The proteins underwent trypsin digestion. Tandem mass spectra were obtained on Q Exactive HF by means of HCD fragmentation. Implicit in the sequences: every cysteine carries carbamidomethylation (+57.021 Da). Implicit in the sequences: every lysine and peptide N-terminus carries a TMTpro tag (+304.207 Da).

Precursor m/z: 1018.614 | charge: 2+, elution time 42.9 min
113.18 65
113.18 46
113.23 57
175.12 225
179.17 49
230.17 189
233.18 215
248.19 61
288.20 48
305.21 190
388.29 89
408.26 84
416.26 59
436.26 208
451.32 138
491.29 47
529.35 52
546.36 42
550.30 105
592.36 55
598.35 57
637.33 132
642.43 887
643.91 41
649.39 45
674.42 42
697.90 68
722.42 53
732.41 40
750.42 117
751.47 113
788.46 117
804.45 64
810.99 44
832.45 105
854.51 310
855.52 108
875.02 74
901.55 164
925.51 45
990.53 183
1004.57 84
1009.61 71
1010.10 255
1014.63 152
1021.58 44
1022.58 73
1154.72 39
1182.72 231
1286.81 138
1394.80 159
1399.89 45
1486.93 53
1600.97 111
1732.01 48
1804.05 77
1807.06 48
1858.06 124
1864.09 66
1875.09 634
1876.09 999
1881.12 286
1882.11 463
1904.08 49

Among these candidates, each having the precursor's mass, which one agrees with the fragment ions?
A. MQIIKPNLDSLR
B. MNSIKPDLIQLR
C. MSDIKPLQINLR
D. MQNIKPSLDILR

Answer: B, MNSIKPDLIQLR. b and y ions matched in the spectrum: 5 for A, 20 for B, 5 for C and 5 for D.

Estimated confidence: 0.99
Fragment ions:
175.12 → y1+
288.20 → y2+
305.21 → tag ion
408.26 → a1+
416.26 → y3+
436.26 → b1+
529.35 → y4+
550.30 → b2+
637.33 → b3+
642.43 → y5+
643.91 → y8++
697.90 → b7++
722.42 → a4+
732.41 → b4-H2O+
750.42 → b4+
810.99 → b9++
854.51 → y7+
875.02 → b10++
1009.61 → prec-H2O++
1010.10 → prec-NH3++
1154.72 → a5+
1182.72 → b5+
1286.81 → y8+
1394.80 → b7+
1399.89 → y9+
1486.93 → y10+
1600.97 → y11+
1732.01 → b10-NH3+